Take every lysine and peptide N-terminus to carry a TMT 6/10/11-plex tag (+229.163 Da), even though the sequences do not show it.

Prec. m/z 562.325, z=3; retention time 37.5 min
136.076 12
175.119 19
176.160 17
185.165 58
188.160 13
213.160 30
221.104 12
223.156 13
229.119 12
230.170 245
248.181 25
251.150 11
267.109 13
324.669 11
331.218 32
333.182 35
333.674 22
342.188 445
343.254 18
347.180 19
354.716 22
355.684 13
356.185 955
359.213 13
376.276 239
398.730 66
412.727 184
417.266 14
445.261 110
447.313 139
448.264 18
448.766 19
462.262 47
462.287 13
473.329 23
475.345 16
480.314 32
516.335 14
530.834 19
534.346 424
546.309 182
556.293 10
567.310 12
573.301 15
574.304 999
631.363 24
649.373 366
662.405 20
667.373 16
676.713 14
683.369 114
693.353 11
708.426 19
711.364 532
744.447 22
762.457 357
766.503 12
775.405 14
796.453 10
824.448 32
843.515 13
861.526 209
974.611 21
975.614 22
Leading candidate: TNEHIVLDSAK, 99%
Mods: only the fixed ones
Molecular formula: C68[13C]8H127N17[15N]2O23
Theoretical neutral mass: 1683.9561 Da
Intensity explained: 85%
Protein: LD34582p (Tbcc, Q95TP0)
Residues: 175-185
Precursor neutral mass: 1683.953 Da
Fragment assignments:
136.076 12 unassigned
175.119 19 unassigned
176.160 17 unassigned
185.165 58 int. IV-CO
188.160 13 unassigned
213.160 30 int. IV
221.104 12 unassigned
223.156 13 int. HI-CO
229.119 12 int. LD
230.170 245 intact tag
248.181 25 unassigned
251.150 11 int. HI
267.109 13 int. EH
324.669 11 unassigned
331.218 32 b1
333.182 35 unassigned
333.674 22 unassigned
342.188 445 unassigned
343.254 18 unassigned
347.180 19 b4-H2O++
354.716 22 unassigned
355.684 13 unassigned
356.185 955 b4++
359.213 13 unassigned
376.276 239 y1
398.730 66 unassigned
412.727 184 b5++
417.266 14 a2
445.261 110 b2
447.313 139 y2
448.264 18 unassigned
448.766 19 unassigned
462.262 47 b6++
462.287 13 unassigned
473.329 23 unassigned
475.345 16 unassigned
480.314 32 unassigned
516.335 14 y3-H2O
530.834 19 unassigned
534.346 424 y3
546.309 182 a3
556.293 10 b3-H2O
567.310 12 b8-H2O++
573.301 15 unassigned
574.304 999 b3
631.363 24 y4-H2O
649.373 366 y4
662.405 20 unassigned
667.373 16 unassigned
676.713 14 unassigned
683.369 114 a4
693.353 11 b4-H2O
708.426 19 unassigned
711.364 532 b4
744.447 22 y5-H2O
762.457 357 y5
766.503 12 unassigned
775.405 14 unassigned
796.453 10 a5
824.448 32 b5
843.515 13 y6-H2O
861.526 209 y6
974.611 21 y7
975.614 22 y7 isotope

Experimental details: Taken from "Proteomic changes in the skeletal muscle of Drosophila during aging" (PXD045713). The biological material was derived from Drosophila melanogaster. Conditions of this sample: run type: fraction series; strain: w1118; material: thorax (skeletal muscle), male; mixed conditions: age 1 week and 8 weeks; fraction: 11. Proteolytic enzyme: trypsin. MS2 spectra: HCD, acquired on Orbitrap Fusion.